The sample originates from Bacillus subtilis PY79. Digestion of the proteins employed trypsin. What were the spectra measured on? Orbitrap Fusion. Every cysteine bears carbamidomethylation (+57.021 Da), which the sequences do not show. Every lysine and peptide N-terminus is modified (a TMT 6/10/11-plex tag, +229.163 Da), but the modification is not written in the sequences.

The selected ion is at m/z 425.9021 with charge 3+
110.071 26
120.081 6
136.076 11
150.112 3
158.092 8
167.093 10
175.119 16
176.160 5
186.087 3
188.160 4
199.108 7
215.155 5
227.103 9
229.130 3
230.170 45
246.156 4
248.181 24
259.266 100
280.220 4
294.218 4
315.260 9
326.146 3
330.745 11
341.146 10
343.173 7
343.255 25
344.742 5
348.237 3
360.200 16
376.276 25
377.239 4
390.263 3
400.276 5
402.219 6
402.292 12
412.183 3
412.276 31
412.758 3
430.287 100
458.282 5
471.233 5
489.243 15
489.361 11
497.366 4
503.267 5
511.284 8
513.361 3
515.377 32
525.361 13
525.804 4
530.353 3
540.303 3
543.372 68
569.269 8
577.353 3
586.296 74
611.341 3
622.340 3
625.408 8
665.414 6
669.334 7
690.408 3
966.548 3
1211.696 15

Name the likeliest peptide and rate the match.
LSLM(ox)PENAR
Confidence: confident, 99%
Close rivals: -

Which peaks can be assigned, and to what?
y(1)-NH3 (158.092), y(1) (175.119), internal NA (186.087), internal PE-CO (199.108), internal PE (227.103), y(2)-NH3 (229.130), cleaved tag (230.170), y(2) (246.156), a(1) (315.260), internal PEN (341.146), y(3)-NH3 (343.173), b(1) (343.255), y(3) (360.200), a(2) (402.292), internal PENA (412.183), b(2)-H2O (412.276), b(2) (430.287), y(4)-H2O (471.233), y(4) (489.243), a(3) (515.377), b(3)-H2O (525.361), b(3) (543.372), y(5)-NH3 (569.269), y(5) (586.296), y(6)-CH4SO (669.334), b(4) (690.408), b(7)-CH4SO (966.548)

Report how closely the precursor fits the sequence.
Against the calculated m/z of 425.9025, the error is -0.9 ppm.